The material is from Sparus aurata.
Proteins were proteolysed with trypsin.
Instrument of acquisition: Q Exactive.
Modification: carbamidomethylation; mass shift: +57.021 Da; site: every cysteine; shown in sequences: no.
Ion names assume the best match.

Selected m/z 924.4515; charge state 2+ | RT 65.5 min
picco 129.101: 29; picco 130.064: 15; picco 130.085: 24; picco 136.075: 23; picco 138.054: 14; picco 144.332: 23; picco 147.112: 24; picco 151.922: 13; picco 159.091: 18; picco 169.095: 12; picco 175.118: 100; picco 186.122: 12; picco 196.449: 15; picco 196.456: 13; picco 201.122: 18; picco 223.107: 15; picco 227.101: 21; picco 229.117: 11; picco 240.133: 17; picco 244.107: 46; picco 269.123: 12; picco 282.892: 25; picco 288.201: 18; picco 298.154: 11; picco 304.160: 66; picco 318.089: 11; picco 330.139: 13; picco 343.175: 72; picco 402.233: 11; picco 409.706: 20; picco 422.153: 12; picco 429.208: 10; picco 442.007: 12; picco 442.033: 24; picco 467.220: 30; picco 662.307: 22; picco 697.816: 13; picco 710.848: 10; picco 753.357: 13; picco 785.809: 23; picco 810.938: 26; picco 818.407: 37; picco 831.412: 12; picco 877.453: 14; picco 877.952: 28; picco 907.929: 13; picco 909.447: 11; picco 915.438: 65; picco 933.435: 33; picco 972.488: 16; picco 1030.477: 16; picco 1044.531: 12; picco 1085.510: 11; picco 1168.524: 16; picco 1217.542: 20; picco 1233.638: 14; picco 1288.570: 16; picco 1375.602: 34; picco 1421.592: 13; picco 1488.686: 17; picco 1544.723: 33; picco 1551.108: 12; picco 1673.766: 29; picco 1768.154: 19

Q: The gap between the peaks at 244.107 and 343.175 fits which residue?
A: The distance between the peaks is 99.068, which fits the residue mass of valine (V), 99.068.

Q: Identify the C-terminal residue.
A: Arginine (R).

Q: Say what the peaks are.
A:
159.091 imm W
175.118 y1
201.122 int. IS
244.107 b2
304.160 y2
343.175 b3
662.307 y5
753.357 y13^2
818.407 y6
915.438 precursor-H2O^2
933.435 y7
1030.477 b10
1217.542 y10-NH3
1288.570 y11-NH3
1375.602 y12-NH3
1488.686 y13-NH3
1544.723 b14
1673.766 b15

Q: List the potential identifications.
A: WGVISASVDDRTQEER, firm, 99%

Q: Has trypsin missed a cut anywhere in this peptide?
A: The sequence shows 1: after R11.

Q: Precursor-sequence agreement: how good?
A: The calculated m/z equals 924.4478; accordingly, the error equals +4.1 ppm.

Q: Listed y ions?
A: y1, y2, y5, y6, y7 and y13.

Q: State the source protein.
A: Glutamate--cysteine ligase (GCLC, A0A671YMG1), residues 298 to 313.